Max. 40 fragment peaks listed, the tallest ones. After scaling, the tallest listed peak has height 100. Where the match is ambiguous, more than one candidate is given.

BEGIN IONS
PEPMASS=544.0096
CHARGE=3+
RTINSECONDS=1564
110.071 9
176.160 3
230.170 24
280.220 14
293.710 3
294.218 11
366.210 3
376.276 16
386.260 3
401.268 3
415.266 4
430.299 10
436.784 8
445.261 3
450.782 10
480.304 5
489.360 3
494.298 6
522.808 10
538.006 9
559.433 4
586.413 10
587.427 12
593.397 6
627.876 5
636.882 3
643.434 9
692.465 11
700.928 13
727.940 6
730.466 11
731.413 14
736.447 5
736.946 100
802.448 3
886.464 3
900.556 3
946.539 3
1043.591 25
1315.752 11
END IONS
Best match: (+229.16)-K(+229.16)PSESGPLK(+229.16)
Estimated confidence: 99%
Monoisotopic mass: 1629.0070 Da; Precursor error: -0.0 ppm; Share of listed intensity explained: 43%; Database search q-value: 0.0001; Measured neutral mass: 1629.007 Da; Order not fixed by the main ion series: none
Labelled peaks:
mz,ion
376.276,y1
489.360,y2
586.413,y3
293.710,y3(2+)
643.434,y4
730.466,y5
946.539,y7
1043.591,y8
587.427,b1
294.218,b1(2+)
386.260,b3(2+)
900.556,b4
450.782,b4(2+)
494.298,b5(2+)
522.808,b6(2+)
627.876,b8(2+)
559.433,a1
538.006,p-H2O(3+)
230.170,cleaved tag

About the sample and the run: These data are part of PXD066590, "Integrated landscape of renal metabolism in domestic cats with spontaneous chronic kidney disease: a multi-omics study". The sample derives from Felis catus. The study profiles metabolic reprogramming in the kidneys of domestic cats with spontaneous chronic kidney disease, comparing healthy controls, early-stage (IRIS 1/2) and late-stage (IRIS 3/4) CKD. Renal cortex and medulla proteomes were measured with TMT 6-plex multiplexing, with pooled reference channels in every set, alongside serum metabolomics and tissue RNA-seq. Sample conditions: material: kidney medulla. The digesting enzyme was trypsin. The mass spectrometer used for acquisition was Orbitrap Fusion Lumos.